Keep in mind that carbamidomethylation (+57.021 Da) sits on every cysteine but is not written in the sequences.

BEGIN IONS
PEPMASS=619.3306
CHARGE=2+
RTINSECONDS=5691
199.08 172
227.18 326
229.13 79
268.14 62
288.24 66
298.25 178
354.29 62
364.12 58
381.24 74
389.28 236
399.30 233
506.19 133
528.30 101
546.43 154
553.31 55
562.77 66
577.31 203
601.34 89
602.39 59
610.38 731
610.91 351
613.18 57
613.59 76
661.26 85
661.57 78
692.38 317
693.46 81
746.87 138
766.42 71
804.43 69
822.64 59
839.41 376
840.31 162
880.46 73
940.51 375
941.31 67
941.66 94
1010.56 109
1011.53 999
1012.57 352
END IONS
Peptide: LLATFDGMTLR
Confidence: 0.99
Precursor mass error: -5.6 ppm
Matched intensity: 77%
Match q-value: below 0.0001
From protein: Asparagine synthetase domain-containing protein (AB1Y20_000417, A0AB34K5A2)
Position in protein: 100-110
Measured neutral mass: 1236.647 Da
Peak assignments: 288.24 is y2, 389.28 is y3, 577.31 is y5, 692.38 is y6, 839.41 is y7, 940.51 is y8, 1011.53 is y9, 506.19 is y9++, 562.77 is y10++, 227.18 is b2, 298.25 is b3, 399.30 is b4, 546.43 is b5, 661.26 is b6, 381.24 is b4-H2O, 528.30 is b5-H2O, 199.08 is a2, 610.38 is p-H2O++, 693.46 is y6 isotope, 840.31 is y7 isotope, 941.31 is y8 isotope, 1012.57 is y9 isotope

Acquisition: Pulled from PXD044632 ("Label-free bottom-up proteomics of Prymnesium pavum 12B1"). Organism of origin: Prymnesium parvum. The sample: strain: 12B1; material: lyophilized cell pellet; extract: tryptic peptides (urea/SDS lysate). Protease for the digest: trypsin. Which instrument and fragmentation? Orbitrap Fusion and CID. Low-resolution MS/MS; allow 0.5 m/z on fragment masses.